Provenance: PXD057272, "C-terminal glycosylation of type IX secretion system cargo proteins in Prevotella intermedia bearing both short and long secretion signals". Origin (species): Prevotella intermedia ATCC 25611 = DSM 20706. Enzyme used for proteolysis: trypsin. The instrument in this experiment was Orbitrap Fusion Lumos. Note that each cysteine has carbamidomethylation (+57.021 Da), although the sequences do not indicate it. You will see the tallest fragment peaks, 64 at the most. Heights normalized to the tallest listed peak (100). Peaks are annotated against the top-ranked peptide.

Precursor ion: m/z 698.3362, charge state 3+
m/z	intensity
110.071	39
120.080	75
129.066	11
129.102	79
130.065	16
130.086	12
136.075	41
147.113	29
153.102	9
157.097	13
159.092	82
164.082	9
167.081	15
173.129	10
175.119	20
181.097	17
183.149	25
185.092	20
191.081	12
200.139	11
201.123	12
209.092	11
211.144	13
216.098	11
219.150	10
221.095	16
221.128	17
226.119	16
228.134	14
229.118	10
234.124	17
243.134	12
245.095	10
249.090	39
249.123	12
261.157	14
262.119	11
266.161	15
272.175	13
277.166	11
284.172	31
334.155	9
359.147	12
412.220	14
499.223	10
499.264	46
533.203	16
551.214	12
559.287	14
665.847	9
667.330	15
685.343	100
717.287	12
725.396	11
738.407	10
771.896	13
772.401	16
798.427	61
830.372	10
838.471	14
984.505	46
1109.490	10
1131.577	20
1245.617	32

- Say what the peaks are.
  147.113,y1 +K
284.172,y2 +H
499.264,y5 +GGT
685.343,y6 +W
798.427,y7 +I
984.505,y8 +W
1131.577,y9 +F
1245.617,y10 +N
771.896,y13²⁺ +PSI
249.090,b2 +M[+15.9949]T
551.214,b5 +STN
1109.490,b10
129.102,y1-H2O
130.086,y1-NH3
266.161,y2-H2O
667.330,y6-H2O
185.092,b2-CH4SO
533.203,b5-H2O
717.287,b7-H2O
830.372,b8-H2O
221.095,a2
173.129,int. SI-CO
200.139,int. IN-CO
201.123,int. SI
216.098,int. TN
228.134,int. IN
234.124,int. NF-CO
262.119,int. NF
334.155,int. FW
412.220,int. NPSI
559.287,int. PSINF
110.071,imm. H
120.080,imm. F
159.092,imm. W
772.401,y13²⁺ isotope

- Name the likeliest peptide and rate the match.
  #1 M[+15.9949]TSTNPSINFWIWGGTHK - 99%

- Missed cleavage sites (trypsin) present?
  The peptide contains none.

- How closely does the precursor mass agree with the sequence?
  theoretical_mz=698.3352; error=+1.5 ppm.